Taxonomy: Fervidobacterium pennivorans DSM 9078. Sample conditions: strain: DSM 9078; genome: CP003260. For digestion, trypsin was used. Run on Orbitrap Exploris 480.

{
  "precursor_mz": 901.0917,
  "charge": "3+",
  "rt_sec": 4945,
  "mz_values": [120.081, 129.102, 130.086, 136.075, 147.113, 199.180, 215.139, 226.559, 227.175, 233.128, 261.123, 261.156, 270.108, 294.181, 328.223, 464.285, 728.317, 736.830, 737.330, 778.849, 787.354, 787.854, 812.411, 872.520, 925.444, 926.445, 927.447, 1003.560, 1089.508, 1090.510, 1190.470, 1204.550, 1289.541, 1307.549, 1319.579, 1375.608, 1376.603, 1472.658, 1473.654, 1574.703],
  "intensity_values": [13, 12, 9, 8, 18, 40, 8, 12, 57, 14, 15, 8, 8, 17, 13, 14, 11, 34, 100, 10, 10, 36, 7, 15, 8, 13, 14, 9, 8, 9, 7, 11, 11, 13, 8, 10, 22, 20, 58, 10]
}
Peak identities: 147.113: y1 +K; 261.156: y2 +N; 872.520: y9; 1003.560: y10 +M; 1307.549: b11; 129.102: y1-H2O; 130.086: y1-NH3; 1190.470: b10-H2O; 1289.541: b11-H2O; 136.075: imm. Y
Top hit: TTYDPNHEYSVPYMMGATGLIVNK [60%] or anything else [40%]
Neutral mass: 2700.253 Da